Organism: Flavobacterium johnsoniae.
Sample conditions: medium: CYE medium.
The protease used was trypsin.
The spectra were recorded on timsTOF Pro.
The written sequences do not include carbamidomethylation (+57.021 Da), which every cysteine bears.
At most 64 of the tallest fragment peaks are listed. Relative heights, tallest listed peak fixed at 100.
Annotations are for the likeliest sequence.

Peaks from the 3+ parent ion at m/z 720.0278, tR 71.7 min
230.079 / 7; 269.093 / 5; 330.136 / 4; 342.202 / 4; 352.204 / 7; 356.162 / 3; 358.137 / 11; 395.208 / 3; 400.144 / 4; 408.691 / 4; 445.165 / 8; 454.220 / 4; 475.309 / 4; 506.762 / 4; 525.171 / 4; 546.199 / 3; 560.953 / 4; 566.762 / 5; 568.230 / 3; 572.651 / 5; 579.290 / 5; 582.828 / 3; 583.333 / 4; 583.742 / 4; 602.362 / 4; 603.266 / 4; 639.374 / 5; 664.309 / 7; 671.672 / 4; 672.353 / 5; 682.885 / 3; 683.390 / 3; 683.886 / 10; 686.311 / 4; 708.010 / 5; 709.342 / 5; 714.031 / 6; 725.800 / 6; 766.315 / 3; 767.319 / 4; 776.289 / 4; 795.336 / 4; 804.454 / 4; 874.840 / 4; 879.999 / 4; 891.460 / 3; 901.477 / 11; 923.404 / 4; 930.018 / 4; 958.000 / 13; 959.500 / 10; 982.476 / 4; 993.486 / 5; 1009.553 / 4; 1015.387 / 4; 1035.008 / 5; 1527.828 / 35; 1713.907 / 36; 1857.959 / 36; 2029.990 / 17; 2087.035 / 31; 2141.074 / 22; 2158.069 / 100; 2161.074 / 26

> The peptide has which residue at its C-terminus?
Arginine, symbol R.

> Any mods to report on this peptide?
No, there is none to report.

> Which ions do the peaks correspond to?
y5 at 602.36, y6++ at 352.20, y7 at 804.45, y10++ at 582.83, y11++ at 639.37, y12++ at 682.89, y13 at 1527.83, y14 at 1713.91, y16 at 1857.96, y17++ at 958.00, y18 at 2029.99, y19 at 2087.04, b5 at 358.14, b6 at 445.17, y19-H2O++ at 1035.01, b8-H2O at 776.29, b11-H2O++ at 566.76, prec-H2O+++ at 714.03, prec at 2158.07, int. GDG at 230.08, y12++ isotope at 683.39

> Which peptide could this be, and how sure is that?
AGDGGSWYSLRGFTTQSLVR (0.99)

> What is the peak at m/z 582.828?
What appears at m/z 582.828 is y10++, namely the last 10 residues (RGFTTQSLVR), charge 2+.

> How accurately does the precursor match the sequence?
With a calculated m/z of 720.0274, the error comes to +0.6 ppm.

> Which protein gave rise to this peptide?
Iron complex outermembrane recepter protein (SAMN05444388_11291, A0A1M5TY00), residues 180 to 199.